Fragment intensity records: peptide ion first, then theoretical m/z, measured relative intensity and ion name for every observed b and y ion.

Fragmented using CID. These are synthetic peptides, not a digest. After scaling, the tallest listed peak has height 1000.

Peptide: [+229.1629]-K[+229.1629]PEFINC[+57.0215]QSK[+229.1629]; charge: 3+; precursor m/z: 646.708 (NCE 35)
188.6415 ... 14 (y1++), 294.2177 ... 211 (b1++), 296.1868 ... 14 (y3++), 342.7441 ... 28 (b2++),
376.2757 ... 366 (y1), 407.2654 ... 521 (b3++), 433.2236 ... 113 (y5++), 463.3078 ... 761 (y2),
480.7996 ... 789 (b4++), 489.7656 ... 14 (y6++), 537.3416 ... 887 (b5++), 563.2999 ... 42 (y7++),
587.4281 ... 408 (b1), 591.3663 ... 394 (y3), 594.3631 ... 1000 (b6++), 627.8211 ... 28 (y8++),
674.3784 ... 338 (b7++), 676.3475 ... 197 (y9++), 684.4809 ... 28 (b2), 738.4077 ... 310 (b8++),
751.3970 ... 423 (y4), 781.9237 ... 99 (b9++), 813.5234 ... 56 (b3), 865.4399 ... 620 (y5),
960.5919 ... 113 (b4), 978.5240 ... 85 (y6), 1073.6759 ... 127 (b5), 1125.5924 ... 127 (y7),
1187.7189 ... 56 (b6), 1351.6877 ... 141 (y9)

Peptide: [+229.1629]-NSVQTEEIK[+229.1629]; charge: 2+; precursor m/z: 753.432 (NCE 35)
344.2131 ... 330 (b1), 376.2757 ... 880 (y1), 431.2452 ... 570 (b2), 488.7793 ... 60 (y6++),
489.3598 ... 810 (y2), 530.3136 ... 550 (b3), 581.8295 ... 10 (y8++), 618.4024 ... 620 (y3),
658.3721 ... 690 (b4), 747.4450 ... 180 (y4), 759.4199 ... 90 (b5), 848.4927 ... 730 (y5),
888.4624 ... 510 (b6), 976.5513 ... 600 (y6), 1017.5050 ... 1000 (b7), 1075.6196 ... 340 (y7),
1130.5891 ... 590 (b8), 1162.6517 ... 430 (y8)

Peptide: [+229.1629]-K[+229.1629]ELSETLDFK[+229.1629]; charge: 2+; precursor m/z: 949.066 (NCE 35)
376.2757 ... 50 (y1), 523.3442 ... 660 (y2), 573.8422 ... 20 (b6++), 587.4281 ... 90 (b1),
638.3711 ... 90 (y3), 687.8976 ... 180 (b8++), 716.4707 ... 90 (b2), 751.4551 ... 50 (y4),
761.4319 ... 50 (b9++), 829.5547 ... 70 (b3), 852.5028 ... 190 (y5), 916.5868 ... 130 (b4),
1045.6294 ... 110 (b5), 1068.5775 ... 50 (y7), 1146.6770 ... 10 (b6), 1181.6615 ... 80 (y8),
1259.7611 ... 70 (b7), 1310.7041 ... 50 (y9), 1374.7881 ... 1000 (b8), 1521.8564 ... 50 (b9)

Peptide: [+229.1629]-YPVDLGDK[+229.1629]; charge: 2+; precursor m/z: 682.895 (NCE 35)
331.2077 ... 20 (y4++), 376.2757 ... 490 (y1), 393.2336 ... 510 (b1), 438.2554 ... 120 (y6++),
486.7818 ... 60 (y7++), 490.2863 ... 50 (b2), 491.3027 ... 50 (y2), 548.3242 ... 120 (y3),
589.3547 ... 80 (b3), 661.4082 ... 860 (y4), 704.3817 ... 650 (b4), 776.4351 ... 100 (y5),
817.4657 ... 50 (b5), 874.4872 ... 20 (b6), 875.5035 ... 40 (y6), 972.5563 ... 1000 (y7),
989.5141 ... 420 (b7)

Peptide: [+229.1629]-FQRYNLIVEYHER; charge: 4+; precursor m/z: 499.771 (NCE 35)
175.1190 ... 120 (y1), 221.1139 ... 150 (y3++), 302.6455 ... 480 (y4++), 304.1616 ... 170 (y2),
315.8311 ... 10 (y7+++), 331.2028 ... 30 (b3++), 353.5258 ... 20 (y8+++), 367.1668 ... 20 (y5++),
377.2386 ... 50 (b1), 391.5401 ... 20 (y9+++), 412.7345 ... 30 (b4++), 416.7010 ... 110 (y6++),
441.2205 ... 270 (y3), 445.8946 ... 70 (y10+++), 469.7559 ... 300 (b5++), 473.2431 ... 270 (y7++),
505.2972 ... 40 (b2), 526.2980 ... 650 (b6++), 529.7851 ... 20 (y8++), 540.6145 ... 80 (y12+++),
564.9735 ... 120 (b11+++), 582.8400 ... 550 (b7++), 586.8066 ... 90 (y9++), 604.2838 ... 220 (y4),
607.9877 ... 50 (b12+++), 632.3742 ... 460 (b8++), 661.3983 ... 190 (b3), 668.3383 ... 100 (y10++),
696.8955 ... 1000 (b9++), 733.3264 ... 170 (y5), 778.4271 ... 150 (b10++), 810.4181 ... 10 (y12++),
824.4617 ... 20 (b4), 832.3948 ... 70 (y6), 1164.6727 ... 10 (b7)

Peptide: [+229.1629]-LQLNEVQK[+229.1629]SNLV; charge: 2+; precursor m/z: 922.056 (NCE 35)
343.2543 ... 80 (b1), 471.3128 ... 160 (b2), 584.3969 ... 100 (b3), 686.9035 ... 10 (y10++),
698.4398 ... 100 (b4), 706.4373 ... 290 (b8++), 749.9533 ... 140 (b9++), 750.9328 ... 70 (y11++),
789.5032 ... 140 (y5), 806.9748 ... 1000 (b10++), 827.4824 ... 260 (b5), 863.5168 ... 930 (b11++),
926.5508 ... 50 (b6), 1016.6302 ... 140 (y7), 1054.6094 ... 110 (b7), 1145.6727 ... 70 (y8),
1259.7157 ... 140 (y9), 1372.7998 ... 110 (y10), 1500.8583 ... 90 (y11)

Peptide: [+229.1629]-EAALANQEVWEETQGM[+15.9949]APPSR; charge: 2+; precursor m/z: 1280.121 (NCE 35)
359.2037 ... 39 (y3), 430.2499 ... 195 (b2), 456.2565 ... 610 (y4), 501.2870 ... 597 (b3),
527.2936 ... 156 (y5), 609.7746 ... 65 (y11++), 614.3711 ... 571 (b4), 685.4082 ... 377 (b5),
731.3505 ... 130 (y7), 799.4511 ... 208 (b6), 859.4091 ... 104 (y8), 927.5097 ... 338 (b7),
960.4567 ... 493 (y9), 1029.9811 ... 26 (y18++), 1056.5522 ... 662 (b8), 1089.4994 ... 273 (y10),
1155.6207 ... 1000 (b9), 1218.5419 ... 390 (y11), 1341.7001 ... 506 (b10), 1404.6212 ... 753 (y12),
1470.7427 ... 403 (b11), 1503.6897 ... 351 (y13), 1599.7853 ... 455 (b12), 1632.7323 ... 221 (y14),
1700.8329 ... 182 (b13), 1760.7908 ... 91 (y15), 1828.8915 ... 195 (b14), 1874.8337 ... 338 (y16),
1885.9130 ... 104 (b15), 1945.8708 ... 260 (y17)

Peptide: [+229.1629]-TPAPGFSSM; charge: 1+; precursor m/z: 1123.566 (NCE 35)
331.2179 ... 50 (b1), 471.1908 ... 90 (y4), 499.3078 ... 340 (b3), 625.2650 ... 1000 (y6),
653.3820 ... 50 (b5), 696.3021 ... 40 (y7), 793.3549 ... 600 (y8), 800.4504 ... 200 (b6),
887.4824 ... 170 (b7), 974.5145 ... 200 (b8)

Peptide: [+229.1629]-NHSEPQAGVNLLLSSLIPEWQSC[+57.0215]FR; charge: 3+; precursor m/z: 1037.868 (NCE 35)
569.2501 ... 20 (y4), 575.2961 ... 10 (b9++), 632.3176 ... 30 (b10++), 688.8596 ... 100 (b11++),
697.3467 ... 60 (b4), 745.4017 ... 120 (b12++), 801.9437 ... 130 (b13++), 845.4597 ... 80 (b14++),
883.3879 ... 20 (y6), 888.9757 ... 50 (b15++), 922.4580 ... 20 (b6), 945.5178 ... 200 (b16++),
993.4951 ... 50 (b7), 1002.0598 ... 1000 (b17++), 1012.4305 ... 20 (y7), 1109.4833 ... 780 (y8),
1115.1074 ... 10 (b19++), 1149.5850 ... 20 (b9), 1222.5674 ... 180 (y9), 1272.6494 ... 40 (y22++),
1335.6514 ... 30 (y10), 1422.6835 ... 20 (y11), 1509.7155 ... 20 (y12), 1622.7996 ... 10 (y13)

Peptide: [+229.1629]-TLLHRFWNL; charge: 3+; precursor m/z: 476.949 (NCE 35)
246.1448 ... 14 (y2), 347.7261 ... 28 (b4++), 425.7767 ... 83 (b5++), 436.7299 ... 56 (y6++),
444.3019 ... 42 (b2), 499.3109 ... 56 (b6++), 557.3860 ... 69 (b3), 592.3505 ... 208 (b7++),
649.3720 ... 1000 (b8++), 735.3937 ... 42 (y5)

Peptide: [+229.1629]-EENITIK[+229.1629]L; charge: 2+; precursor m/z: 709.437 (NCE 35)
359.2128 ... 110 (b1), 488.2554 ... 160 (b2), 489.3598 ... 270 (y2), 530.3342 ... 40 (y7++),
602.4438 ... 290 (y3), 643.8896 ... 1000 (b7++), 703.4915 ... 130 (y4), 715.3824 ... 100 (b4),
816.5756 ... 220 (y5), 929.5141 ... 140 (b6), 930.6185 ... 230 (y6), 1059.6611 ... 140 (y7)

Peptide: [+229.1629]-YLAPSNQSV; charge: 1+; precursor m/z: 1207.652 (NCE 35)
393.2336 ... 170 (b1), 506.3176 ... 420 (b2), 577.3547 ... 1000 (b3), 631.3046 ... 350 (y6),
674.4075 ... 30 (b4), 702.3417 ... 160 (y7), 761.4395 ... 80 (b5), 815.4258 ... 50 (y8),
875.4824 ... 230 (b6), 1003.5410 ... 460 (b7), 1090.5730 ... 320 (b8)

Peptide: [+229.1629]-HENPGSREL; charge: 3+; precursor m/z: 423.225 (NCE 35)
184.1182 ... 30 (b1++), 248.6395 ... 80 (b2++), 261.1445 ... 30 (y2), 305.6609 ... 890 (b3++),
329.6796 ... 1000 (y6++), 354.1873 ... 60 (b4++), 367.2291 ... 220 (b1), 382.6981 ... 70 (b5++),
386.7010 ... 60 (y7++), 451.2223 ... 10 (y8++), 496.2717 ... 120 (b2), 504.2776 ... 100 (y4),
561.2991 ... 170 (y5), 568.7859 ... 10 (b8++), 610.3146 ... 320 (b3), 658.3519 ... 570 (y6),
772.3948 ... 10 (y7)

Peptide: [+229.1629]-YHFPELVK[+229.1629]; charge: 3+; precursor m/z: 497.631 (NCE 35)
265.6499 ... 20 (b2++), 339.1841 ... 80 (b3++), 359.2390 ... 10 (y4++), 376.2757 ... 320 (y1),
387.7104 ... 30 (b4++), 393.2336 ... 30 (b1), 407.7654 ... 1000 (y5++), 452.2318 ... 540 (b5++),
475.3441 ... 400 (y2), 481.2996 ... 190 (y6++), 508.7738 ... 190 (b6++), 530.2924 ... 270 (b2),
558.3080 ... 130 (b7++), 588.4282 ... 300 (y3), 677.3608 ... 640 (b3), 717.4708 ... 80 (y4),
814.5236 ... 80 (y5), 903.4562 ... 10 (b5)